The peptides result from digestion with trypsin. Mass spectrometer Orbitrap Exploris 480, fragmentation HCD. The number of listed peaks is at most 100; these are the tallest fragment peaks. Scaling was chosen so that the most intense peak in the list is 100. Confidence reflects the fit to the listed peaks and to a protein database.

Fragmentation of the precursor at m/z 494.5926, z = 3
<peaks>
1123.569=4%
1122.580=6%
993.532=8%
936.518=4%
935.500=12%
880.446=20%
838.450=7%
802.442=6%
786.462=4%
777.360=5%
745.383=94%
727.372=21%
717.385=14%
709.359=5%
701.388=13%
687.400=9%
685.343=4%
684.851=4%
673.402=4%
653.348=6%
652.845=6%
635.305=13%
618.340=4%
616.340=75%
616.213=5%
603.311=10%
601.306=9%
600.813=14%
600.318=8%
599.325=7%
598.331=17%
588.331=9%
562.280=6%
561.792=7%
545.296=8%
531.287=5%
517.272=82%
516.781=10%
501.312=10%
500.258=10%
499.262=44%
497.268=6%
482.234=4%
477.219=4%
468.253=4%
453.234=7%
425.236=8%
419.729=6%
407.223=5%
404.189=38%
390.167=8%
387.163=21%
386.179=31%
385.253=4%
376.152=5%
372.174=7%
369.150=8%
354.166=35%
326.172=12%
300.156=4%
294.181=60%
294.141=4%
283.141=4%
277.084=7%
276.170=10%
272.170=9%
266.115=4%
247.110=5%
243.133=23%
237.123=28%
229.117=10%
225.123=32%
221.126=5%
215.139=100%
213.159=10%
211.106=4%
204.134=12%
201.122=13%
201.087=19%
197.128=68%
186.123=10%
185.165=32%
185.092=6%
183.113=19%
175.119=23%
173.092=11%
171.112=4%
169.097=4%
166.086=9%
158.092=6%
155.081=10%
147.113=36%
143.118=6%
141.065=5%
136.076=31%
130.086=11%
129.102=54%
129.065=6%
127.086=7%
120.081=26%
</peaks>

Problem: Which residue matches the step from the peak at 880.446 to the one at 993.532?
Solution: gap=113.086; residue=leucine or isoleucine (L/I); residue mass=113.084

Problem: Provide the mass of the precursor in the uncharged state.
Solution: The value is 1480.756 Da, the product of (m/z − 1.00728) and 3.

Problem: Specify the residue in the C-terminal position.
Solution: R (arginine).

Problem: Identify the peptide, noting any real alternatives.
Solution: {"IVM[Oxidation]ELYTDKTPR": "99%"}

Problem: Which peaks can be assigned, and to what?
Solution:
616.340: y5
185.165: a2
136.076: immonium Y
175.119: y1
880.446: y7
598.331: y5-H2O
717.385: y6
701.388: b6-CH4SO
635.305: y10(2+)
501.312: y4
603.311: y10-CH4SO(2+)
213.159: b2
272.170: y2
993.532: y8
425.236: b4-CH4SO
561.792: y9(2+)
497.268: y8(2+)
1122.580: y9
653.348: y11-CH4SO(2+) M+1
652.845: y11-CH4SO(2+)
158.092: y1-NH3
684.851: y11(2+)
300.156: y5-NH3(2+)

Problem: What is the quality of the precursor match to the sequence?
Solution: Against the calculated m/z of 494.5938, the error is -2.4 ppm.

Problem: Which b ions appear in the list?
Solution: b2.

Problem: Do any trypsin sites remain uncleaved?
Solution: The chain stayed uncut after K9, which makes 1.

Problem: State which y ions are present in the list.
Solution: y1, y2, y4, y5, y6, y7, y8, y9, y10 and y11.